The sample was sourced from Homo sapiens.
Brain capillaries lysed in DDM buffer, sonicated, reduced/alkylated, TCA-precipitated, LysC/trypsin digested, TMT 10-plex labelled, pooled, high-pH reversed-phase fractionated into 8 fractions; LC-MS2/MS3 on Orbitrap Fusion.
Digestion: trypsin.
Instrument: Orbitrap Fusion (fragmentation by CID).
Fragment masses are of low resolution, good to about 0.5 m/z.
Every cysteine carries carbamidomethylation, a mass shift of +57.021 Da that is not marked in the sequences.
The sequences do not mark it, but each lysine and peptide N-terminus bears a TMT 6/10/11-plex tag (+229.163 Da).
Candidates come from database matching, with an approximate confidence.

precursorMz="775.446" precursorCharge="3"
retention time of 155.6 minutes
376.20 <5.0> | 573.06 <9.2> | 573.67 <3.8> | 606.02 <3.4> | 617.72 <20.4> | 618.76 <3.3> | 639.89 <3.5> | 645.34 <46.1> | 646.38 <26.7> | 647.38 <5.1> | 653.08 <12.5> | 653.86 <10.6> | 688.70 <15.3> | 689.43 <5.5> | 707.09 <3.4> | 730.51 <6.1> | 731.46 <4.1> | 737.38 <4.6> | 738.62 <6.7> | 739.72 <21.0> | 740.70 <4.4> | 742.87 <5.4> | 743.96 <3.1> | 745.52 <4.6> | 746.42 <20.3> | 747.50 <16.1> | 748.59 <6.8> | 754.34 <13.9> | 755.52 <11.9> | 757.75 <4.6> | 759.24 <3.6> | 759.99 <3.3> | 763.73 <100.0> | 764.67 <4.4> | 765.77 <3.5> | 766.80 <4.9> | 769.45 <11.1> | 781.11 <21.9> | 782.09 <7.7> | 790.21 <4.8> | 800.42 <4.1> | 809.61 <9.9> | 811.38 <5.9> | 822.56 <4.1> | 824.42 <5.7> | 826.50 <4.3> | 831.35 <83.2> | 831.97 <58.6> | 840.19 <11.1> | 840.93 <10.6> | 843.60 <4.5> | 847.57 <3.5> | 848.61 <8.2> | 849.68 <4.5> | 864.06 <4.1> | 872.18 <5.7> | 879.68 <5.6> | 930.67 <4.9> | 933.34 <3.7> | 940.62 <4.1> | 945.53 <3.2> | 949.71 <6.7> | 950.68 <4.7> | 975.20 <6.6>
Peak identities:
y1 +K	376.20
y4 +PTA	645.34
y5 +T	746.42
y6 +T	847.57
y14++	781.11
b10++	617.72
b11++ +A	653.08
b12++ +A	688.70
b15++ +TTT	840.19
b15-H2O++	831.35
b9-H2O++ or y10-NH3++	573.06
precursor-H2O+++	769.45
ID: AYSVLQATVAAATTTPTAK with an M+1 precursor
Reliability: 35%
Alternative assignments: something unlisted (65%)